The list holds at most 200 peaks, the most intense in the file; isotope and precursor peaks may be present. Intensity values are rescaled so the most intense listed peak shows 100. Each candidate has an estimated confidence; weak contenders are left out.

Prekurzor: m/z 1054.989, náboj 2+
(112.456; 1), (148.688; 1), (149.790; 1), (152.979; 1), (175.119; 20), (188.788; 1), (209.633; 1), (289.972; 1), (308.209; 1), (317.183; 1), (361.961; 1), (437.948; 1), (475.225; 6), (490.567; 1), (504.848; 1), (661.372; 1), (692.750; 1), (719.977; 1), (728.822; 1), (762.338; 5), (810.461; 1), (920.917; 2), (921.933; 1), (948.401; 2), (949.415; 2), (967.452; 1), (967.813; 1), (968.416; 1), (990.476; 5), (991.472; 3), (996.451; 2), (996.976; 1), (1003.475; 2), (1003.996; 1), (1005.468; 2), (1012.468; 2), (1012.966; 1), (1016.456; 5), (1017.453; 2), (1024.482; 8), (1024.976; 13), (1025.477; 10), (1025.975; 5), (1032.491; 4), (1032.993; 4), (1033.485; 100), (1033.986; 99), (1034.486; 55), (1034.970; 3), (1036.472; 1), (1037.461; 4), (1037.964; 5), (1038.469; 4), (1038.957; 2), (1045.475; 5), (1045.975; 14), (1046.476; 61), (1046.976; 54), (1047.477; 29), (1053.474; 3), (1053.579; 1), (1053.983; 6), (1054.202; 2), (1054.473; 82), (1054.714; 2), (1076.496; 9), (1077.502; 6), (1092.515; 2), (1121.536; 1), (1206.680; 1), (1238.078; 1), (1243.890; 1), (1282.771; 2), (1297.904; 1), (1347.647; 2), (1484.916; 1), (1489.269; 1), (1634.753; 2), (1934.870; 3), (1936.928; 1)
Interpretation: (+43.01)-GPAGPQGPRGDKGETGEQGDR
Chance of being right: 0.40
Other candidates: another sequence or form (0.60)
Neutral mass: 2107.963 Da
Peak identities:
175.119 y(1)
475.225 y(4)
762.338 y(7)
948.401 y(9)
996.451 y(20)-NH3++
1016.456 b(11)-NH3
1017.453 b(11)-NH3 M+1
1033.485 b(11)
1034.486 b(11) M+1
1045.975 p-H2O++
1046.476 p-NH3++
1046.976 p-NH3++ M+1
1047.477 p-NH3++ M+2
1076.496 y(10)
1077.502 y(10) M+1
1347.647 b(14)
1634.753 b(17)
1934.870 b(20)

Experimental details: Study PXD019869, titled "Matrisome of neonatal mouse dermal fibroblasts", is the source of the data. Taxonomy: Mus musculus. Fibroblast-derived ECM decellularized (Triton X-100, ammonium hydroxide), solubilized in 8 M urea/DTT, deglycosylated, Lys-C/trypsin digested; nanoLC C18 120-min gradient, Orbitrap Velos Pro, data-dependent top-10 HCD. Proteolysis: trypsin. Instrument for these spectra: LTQ Orbitrap Velos.